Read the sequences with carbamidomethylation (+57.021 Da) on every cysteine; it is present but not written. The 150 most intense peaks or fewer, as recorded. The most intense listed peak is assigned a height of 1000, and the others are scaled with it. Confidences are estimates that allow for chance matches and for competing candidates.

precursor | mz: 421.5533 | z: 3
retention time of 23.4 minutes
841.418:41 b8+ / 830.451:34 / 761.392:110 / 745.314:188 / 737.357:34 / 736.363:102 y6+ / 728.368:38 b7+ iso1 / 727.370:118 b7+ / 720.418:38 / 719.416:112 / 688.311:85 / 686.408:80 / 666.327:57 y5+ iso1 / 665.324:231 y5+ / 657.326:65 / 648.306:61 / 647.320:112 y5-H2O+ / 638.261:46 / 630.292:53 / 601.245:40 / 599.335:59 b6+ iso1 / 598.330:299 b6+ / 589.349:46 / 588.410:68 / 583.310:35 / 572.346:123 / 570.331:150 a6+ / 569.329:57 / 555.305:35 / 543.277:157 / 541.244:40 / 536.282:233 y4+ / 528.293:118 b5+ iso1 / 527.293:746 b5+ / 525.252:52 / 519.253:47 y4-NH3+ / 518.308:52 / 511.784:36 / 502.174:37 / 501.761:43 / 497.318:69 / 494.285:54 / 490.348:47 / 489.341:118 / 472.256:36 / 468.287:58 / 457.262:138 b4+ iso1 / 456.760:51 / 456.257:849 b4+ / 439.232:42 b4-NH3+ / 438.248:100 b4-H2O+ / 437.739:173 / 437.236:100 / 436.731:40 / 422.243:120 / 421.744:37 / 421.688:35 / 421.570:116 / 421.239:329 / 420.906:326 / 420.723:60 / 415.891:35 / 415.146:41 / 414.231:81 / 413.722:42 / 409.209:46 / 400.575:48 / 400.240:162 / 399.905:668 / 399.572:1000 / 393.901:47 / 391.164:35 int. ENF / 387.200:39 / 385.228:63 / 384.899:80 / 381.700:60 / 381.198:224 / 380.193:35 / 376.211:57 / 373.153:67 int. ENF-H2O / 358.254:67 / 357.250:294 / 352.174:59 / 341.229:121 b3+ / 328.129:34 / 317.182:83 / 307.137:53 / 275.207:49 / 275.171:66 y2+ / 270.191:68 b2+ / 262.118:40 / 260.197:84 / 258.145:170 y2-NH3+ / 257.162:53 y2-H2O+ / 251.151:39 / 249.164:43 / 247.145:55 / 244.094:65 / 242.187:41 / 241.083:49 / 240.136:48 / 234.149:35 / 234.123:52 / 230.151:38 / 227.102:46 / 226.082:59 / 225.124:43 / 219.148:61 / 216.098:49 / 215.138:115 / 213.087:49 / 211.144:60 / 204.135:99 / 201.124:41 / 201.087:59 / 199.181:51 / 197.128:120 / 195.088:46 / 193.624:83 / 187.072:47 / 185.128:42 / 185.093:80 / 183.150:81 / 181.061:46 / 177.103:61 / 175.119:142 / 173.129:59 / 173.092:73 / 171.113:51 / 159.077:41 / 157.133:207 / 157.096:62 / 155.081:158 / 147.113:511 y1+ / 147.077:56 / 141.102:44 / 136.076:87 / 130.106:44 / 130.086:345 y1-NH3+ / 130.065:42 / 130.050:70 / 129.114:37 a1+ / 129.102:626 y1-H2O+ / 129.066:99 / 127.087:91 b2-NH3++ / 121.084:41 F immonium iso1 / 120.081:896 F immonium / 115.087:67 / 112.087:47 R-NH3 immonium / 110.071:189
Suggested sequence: RLADAAENFQK (confidence 99%)
Formula: C54H87N17O18; Error: -2.7 ppm; Explained intensity: 39%; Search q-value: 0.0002; Order not fixed by the main ion series: R1-L2

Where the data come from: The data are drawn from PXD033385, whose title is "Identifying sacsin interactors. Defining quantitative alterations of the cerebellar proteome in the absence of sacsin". The study covers Homo sapiens and Mus musculus. Sample details: strain: C57BL/6; material: cerebellum; genotype: wild type; extract: whole tissue lysate (8 M urea); method: Orbitrap Exploris 480. Peptides were generated by digestion with trypsin. The peptide ions were fragmented by HCD.